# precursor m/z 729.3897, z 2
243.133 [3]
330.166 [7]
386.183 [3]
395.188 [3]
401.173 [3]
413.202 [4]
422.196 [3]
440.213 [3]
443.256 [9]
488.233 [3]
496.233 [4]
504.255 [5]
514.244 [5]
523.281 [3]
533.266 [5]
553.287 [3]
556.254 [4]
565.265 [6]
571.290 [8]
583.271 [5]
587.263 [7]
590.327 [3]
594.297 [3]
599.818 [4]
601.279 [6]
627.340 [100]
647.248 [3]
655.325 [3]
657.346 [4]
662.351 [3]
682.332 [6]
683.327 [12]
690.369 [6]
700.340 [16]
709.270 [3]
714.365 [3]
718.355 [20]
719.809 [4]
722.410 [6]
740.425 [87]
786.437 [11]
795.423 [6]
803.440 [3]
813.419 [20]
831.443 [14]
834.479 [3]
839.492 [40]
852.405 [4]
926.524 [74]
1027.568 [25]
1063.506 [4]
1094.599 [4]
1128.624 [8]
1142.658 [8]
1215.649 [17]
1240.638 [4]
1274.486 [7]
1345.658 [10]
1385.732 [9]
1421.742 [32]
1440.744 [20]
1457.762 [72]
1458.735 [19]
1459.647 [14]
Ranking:
#1 LESTTSVLPSPGAAK (99%)
Modifications: none
Monoisotopic mass: 1456.7773 Da
Mass error: -8.6 ppm
Intensity explained: 58%
Bonds covered: 9 of 14
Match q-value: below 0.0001
Protein: Uncharacterized protein (PDIGIT_LOCUS6694, A0A9W4UCF4)
Observed mass: 1456.765 Da
Order not shown by the fragments: L1-E2, P9-S10, P11-A13, A14-K15
Fragment matches:
243.133 → b2
330.166 → b3
413.202 → b4-H2O
443.256 → y5
514.244 → b5-H2O
599.818 → y13-NH3²⁺
601.279 → b6-H2O
627.340 → y7
700.340 → b7-H2O
718.355 → b7
722.410 → y8-H2O
740.425 → y8
803.440 → a8
813.419 → b8-H2O
831.443 → b8
839.492 → y9
926.524 → y10
1027.568 → y11
1128.624 → y12
1215.649 → y13
1240.638 → b13

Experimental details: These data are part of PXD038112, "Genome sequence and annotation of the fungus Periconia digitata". Sample source (organism): Periconia digitata. Conditions of this sample: strain: Y3 (CNCM I-4278); material: mycelium. Enzymatic digestion was performed using trypsin. MS used: timsTOF Pro.